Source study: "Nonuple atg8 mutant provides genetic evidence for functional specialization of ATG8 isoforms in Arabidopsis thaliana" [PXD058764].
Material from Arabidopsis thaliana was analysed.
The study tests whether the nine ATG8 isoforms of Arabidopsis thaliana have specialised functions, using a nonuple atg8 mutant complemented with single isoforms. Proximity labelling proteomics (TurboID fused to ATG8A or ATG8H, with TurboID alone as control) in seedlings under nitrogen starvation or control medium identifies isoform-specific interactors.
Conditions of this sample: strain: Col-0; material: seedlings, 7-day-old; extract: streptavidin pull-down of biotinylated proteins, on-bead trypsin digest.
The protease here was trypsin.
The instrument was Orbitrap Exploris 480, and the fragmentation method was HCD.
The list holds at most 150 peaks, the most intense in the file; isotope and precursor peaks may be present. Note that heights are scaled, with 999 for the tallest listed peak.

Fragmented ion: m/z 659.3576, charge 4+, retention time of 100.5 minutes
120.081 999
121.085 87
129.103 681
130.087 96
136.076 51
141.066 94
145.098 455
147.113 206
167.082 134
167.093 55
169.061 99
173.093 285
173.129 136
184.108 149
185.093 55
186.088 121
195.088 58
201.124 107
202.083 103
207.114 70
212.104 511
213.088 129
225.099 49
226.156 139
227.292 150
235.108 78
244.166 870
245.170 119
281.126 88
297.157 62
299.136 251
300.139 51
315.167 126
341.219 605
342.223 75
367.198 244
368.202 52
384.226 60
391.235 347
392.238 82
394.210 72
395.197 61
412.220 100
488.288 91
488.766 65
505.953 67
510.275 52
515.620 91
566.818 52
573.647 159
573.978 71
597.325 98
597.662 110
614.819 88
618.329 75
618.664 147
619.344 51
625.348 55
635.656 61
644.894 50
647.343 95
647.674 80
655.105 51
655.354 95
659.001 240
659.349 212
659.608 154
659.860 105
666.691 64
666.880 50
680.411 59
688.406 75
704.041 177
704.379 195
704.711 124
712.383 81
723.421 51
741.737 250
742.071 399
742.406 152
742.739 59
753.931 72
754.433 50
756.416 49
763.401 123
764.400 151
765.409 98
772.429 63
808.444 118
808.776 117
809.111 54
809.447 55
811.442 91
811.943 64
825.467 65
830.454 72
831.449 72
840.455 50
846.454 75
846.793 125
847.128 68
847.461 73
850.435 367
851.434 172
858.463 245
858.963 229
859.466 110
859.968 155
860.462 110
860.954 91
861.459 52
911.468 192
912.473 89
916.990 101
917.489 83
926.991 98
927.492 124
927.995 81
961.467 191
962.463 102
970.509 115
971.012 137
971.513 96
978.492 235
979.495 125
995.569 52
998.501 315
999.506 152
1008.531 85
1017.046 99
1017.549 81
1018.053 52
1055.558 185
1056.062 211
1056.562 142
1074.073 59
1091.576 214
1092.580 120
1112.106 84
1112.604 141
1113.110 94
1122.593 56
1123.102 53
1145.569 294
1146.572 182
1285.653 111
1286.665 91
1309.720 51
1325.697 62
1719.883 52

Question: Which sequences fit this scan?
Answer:
#1 PNSILGLSHGFLLGHLQSSGLDFPK [confident]

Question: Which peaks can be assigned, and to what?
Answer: {"120.081": "F immonium", "121.085": "F immonium isotope", "129.103": "y1-H2O+", "130.087": "y1-NH3+", "147.113": "y1+", "167.093": "internal-HG-CO", "173.129": "internal-SI-CO", "184.108": "a2+", "195.088": "internal-HG", "201.124": "internal-SI", "202.083": "internal-NS", "212.104": "b2+", "225.099": "internal-SH", "226.156": "y2-H2O+", "244.166": "y2+", "245.170": "y2+ isotope", "281.126": "b3-H2O+", "297.157": "internal-NSI-H2O", "299.136": "b3+", "300.139": "b3+ isotope", "315.167": "internal-NSI", "384.226": "a4+", "391.235": "y3+", "392.238": "y3+ isotope", "394.210": "b4-H2O+", "395.197": "b4-NH3+", "412.220": "b4+", "488.766": "b10++", "614.819": "y11++", "618.329": "y17+++", "618.664": "y17+++ isotope", "619.344": "y5+", "647.343": "y18+++", "647.674": "y18+++ isotope", "655.105": "p-NH3++++", "655.354": "p-NH3++++ isotope", "704.041": "y20+++", "704.379": "y20+++ isotope", "704.711": "y20+++ 2nd isotope", "741.737": "y21+++", "742.071": "y21+++ isotope", "742.406": "y21+++ 2nd isotope", "742.739": "y21+++ 3rd isotope", "756.416": "y14++", "763.401": "y7+", "772.429": "b15++", "808.444": "y23+++", "808.776": "y23+++ isotope", "809.111": "y23+++ 2nd isotope", "809.447": "y23+++ 3rd isotope", "846.454": "y24+++", "846.793": "y24+++ isotope", "847.128": "y24+++ 2nd isotope", "847.461": "y24+++ 3rd isotope", "850.435": "y8+", "851.434": "y8+ isotope", "858.463": "y16++", "858.963": "y16++ isotope", "859.466": "y16++ 2nd isotope", "859.968": "y16++ 3rd isotope", "926.991": "y17++", "927.492": "y17++ isotope", "927.995": "y17++ 2nd isotope", "961.467": "y9-NH3+", "962.463": "y9-NH3+ isotope", "970.509": "y18++", "971.012": "y18++ isotope", "971.513": "y18++ 2nd isotope", "978.492": "y9+", "979.495": "y9+ isotope", "1008.531": "b20++", "1055.558": "y20++", "1056.062": "y20++ isotope", "1056.562": "y20++ 2nd isotope", "1091.576": "y10+", "1092.580": "y10+ isotope", "1112.106": "y21++", "1112.604": "y21++ isotope", "1113.110": "y21++ 2nd isotope", "1122.593": "b22++", "1123.102": "b22++ isotope", "1285.653": "y12+", "1286.665": "y12+ isotope"}